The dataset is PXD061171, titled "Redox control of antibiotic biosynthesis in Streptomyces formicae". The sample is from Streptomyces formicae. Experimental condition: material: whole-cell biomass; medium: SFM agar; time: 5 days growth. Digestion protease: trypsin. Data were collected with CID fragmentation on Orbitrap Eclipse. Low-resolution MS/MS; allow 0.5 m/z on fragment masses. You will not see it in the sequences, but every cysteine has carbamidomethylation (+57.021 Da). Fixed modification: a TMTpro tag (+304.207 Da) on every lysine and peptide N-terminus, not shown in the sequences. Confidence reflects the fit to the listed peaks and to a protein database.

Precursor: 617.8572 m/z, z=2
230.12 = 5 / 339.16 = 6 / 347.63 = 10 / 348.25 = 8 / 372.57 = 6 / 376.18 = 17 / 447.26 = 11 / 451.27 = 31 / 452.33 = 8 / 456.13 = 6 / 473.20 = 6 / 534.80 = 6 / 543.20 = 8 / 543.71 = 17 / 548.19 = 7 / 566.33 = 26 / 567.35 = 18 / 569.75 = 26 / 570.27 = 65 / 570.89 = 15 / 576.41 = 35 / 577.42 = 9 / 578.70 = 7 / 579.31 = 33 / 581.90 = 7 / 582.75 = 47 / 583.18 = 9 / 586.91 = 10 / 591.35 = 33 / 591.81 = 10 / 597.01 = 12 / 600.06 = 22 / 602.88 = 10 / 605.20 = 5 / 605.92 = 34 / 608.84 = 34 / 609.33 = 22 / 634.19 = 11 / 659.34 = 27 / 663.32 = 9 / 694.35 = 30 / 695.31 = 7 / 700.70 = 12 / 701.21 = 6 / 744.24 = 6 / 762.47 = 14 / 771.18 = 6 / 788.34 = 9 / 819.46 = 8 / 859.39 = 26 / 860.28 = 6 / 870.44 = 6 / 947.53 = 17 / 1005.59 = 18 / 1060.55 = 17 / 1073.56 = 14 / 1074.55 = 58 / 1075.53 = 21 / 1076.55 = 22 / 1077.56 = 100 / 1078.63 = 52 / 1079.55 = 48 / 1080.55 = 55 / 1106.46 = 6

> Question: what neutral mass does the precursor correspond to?
Neutral mass: 1233.700 Da; formula: (m/z − 1.00728) × 2.

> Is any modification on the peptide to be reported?
No reportable modification.

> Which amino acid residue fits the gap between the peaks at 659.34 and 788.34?
The residue mass of glutamate (E) is 129.04, which matches the gap of 129.00.

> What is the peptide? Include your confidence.
AAESVGQLR
Match probability: 0.99

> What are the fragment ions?
576.41 [b3] | 608.84 [p-18(2+)] | 659.34 [y6] | 859.39 [y8] | 376.18 [b1] | 947.53 [b7] | 1060.55 [b8] | 762.47 [b5] | 447.26 [b2] | 663.32 [b4] | 577.42 [b3 iso1] | 788.34 [y7] | 348.25 [a1] | 819.46 [b6] | 548.19 [a3] | 473.20 [y4] | 456.13 [y4-17] | 860.28 [y8 iso1] | 744.24 [b5-18]

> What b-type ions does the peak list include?
b1, b2, b3, b4, b5, b6, b7 and b8.

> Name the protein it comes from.
Putative DNA-binding protein (KY5_4189, A0A291QCI6), residues 190 to 198.

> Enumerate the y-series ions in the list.
y4, y6, y7 and y8.

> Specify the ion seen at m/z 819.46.
Peak at m/z 819.46, assigned b6: the first 6 residues (AAESVG), charge 1+.